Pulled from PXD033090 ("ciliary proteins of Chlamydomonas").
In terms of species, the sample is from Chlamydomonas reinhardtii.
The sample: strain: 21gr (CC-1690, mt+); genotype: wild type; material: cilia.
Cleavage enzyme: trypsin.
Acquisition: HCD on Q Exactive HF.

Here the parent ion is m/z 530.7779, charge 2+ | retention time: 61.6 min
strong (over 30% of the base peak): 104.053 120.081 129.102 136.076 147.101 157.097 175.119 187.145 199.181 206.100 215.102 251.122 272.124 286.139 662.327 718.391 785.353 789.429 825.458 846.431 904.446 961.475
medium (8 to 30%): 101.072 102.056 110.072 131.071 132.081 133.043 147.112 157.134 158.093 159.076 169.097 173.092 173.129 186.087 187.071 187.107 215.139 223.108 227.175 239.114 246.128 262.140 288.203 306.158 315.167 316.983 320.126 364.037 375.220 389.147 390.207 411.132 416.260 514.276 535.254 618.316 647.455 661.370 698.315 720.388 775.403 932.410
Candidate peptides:
1) VGDAGELLMR (0.99)
Elemental formula: C44H77N13O15S | Residues whose order the peaks leave open: E6-L8
Peak labels: {"102.06": "imm E", "104.05": "imm M", "129.10": "a2+", "157.10": "b2+", "158.09": "y1-NH3+", "175.12": "y1+", "272.12": "b3+", "306.16": "y2+", "661.37": "y5+", "718.39": "y6+", "789.43": "y7+", "961.48": "y9+"}